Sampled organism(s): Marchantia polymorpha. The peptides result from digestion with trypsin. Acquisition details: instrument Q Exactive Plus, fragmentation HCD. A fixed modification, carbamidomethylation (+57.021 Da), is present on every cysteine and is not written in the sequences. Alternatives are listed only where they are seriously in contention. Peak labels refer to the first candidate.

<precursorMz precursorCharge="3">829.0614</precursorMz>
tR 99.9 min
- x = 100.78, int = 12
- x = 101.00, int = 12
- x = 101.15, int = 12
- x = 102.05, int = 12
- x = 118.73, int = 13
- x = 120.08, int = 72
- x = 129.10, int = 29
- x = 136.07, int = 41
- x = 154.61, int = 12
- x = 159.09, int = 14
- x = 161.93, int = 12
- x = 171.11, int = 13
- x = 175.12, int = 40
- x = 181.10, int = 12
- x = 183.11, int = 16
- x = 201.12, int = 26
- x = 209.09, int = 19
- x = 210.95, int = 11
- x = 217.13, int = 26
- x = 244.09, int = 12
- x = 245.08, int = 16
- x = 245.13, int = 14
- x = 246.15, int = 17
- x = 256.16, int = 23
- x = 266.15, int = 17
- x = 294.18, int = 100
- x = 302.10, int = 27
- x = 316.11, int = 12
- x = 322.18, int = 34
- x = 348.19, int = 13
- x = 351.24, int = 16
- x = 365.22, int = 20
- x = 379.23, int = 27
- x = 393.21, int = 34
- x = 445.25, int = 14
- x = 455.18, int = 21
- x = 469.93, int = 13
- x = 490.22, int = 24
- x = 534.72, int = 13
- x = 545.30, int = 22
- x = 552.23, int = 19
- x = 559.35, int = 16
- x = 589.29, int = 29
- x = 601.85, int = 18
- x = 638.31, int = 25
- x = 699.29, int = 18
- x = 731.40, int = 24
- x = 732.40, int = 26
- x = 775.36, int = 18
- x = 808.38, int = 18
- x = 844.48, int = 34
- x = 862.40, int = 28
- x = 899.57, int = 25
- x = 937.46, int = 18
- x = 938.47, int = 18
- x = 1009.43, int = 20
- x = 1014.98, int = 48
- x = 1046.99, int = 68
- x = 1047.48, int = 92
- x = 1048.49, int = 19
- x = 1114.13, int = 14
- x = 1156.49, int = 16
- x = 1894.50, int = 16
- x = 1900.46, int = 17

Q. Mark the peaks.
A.
175.12 y1 +R
246.15 y2 +A
490.22 y4 +DE
589.29 y5 +V
775.36 y6 +W
862.40 y7 +S
1009.43 y8 +M[+15.9949]
1156.49 y9 +F
1046.99 y19^2
209.09 b2 +[-17.0265]-QP
322.18 b3 +L
393.21 b4 +A
1014.98 y19-CH4SO^2
181.10 a2
294.18 a3
365.22 a4
266.15 internal-APP
316.11 internal-DEA
379.23 internal-PLAP
102.05 immonium E
120.08 immonium F
159.09 immonium W

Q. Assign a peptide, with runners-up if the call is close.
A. [-17.0265]-QPLAPPAISGDLGEFM[+15.9949]SWVDEAR (0.99)